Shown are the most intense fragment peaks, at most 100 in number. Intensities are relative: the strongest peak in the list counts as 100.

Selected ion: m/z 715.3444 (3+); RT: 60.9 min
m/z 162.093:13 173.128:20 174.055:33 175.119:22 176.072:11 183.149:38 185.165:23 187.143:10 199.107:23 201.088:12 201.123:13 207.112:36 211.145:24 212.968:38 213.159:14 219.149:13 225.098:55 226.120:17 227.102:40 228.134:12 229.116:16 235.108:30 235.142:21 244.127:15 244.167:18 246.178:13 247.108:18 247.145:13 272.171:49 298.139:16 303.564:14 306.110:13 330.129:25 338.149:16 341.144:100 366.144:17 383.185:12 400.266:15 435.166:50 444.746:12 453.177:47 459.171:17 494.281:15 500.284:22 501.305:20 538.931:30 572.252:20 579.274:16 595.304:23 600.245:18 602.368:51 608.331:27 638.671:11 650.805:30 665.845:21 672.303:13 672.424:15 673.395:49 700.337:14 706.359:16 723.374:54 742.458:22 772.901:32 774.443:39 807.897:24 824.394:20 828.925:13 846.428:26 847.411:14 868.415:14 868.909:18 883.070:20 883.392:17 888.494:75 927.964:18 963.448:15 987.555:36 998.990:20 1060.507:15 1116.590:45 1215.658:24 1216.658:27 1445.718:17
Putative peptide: FSW[+31.9898]FVDDVEVNTATTKPR [90%]
Modified residues: dioxidation on W3
Elemental formula: C96H142N24O32
Theoretical neutral mass: 2143.0222 Da
Error: -5.0 ppm
Share of listed intensity explained: 50%
Bond coverage: 17 of 17
Organism: Bos taurus
Measured neutral mass: 2143.011 Da
Marked peaks:
y1 175.119
internal-VE-CO 201.123
a2 207.112
internal-FV-CO 219.149
internal-VE 229.116
b2 235.108
internal-FV 247.145
y2 272.171
internal-SW[+31.9898] 306.110
internal-VDD 330.129
internal-W[+31.9898]F-CO 338.149
internal-W[+31.9898]F 366.144
y3 400.266
b3-H2O 435.166
y8^2+ 444.746
b3 453.177
internal-DDVE 459.171
y9^2+ 494.281
y4 501.305
a4 572.252
b4 600.245
y5 602.368
y11^2+ 608.331
y12^2+ 665.845
y6 673.395
y13^2+ 723.374
y14^2+ 772.901
y7 774.443
y15^2+ 846.428
y8 888.494
y9 987.555
y17^2+ 998.990
y10 1116.590
y11 1215.658
y11 isotope 1216.658
y13 1445.718

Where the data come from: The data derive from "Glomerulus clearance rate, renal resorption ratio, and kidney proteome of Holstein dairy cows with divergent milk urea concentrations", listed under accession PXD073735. This sample is of Bos taurus origin. Experimental condition: strain: German Holstein; material: kidney cortex and medulla; medium: total mixed ration, 15% crude protein. Protein digestion was performed with trypsin. Recorded on Q Exactive HF.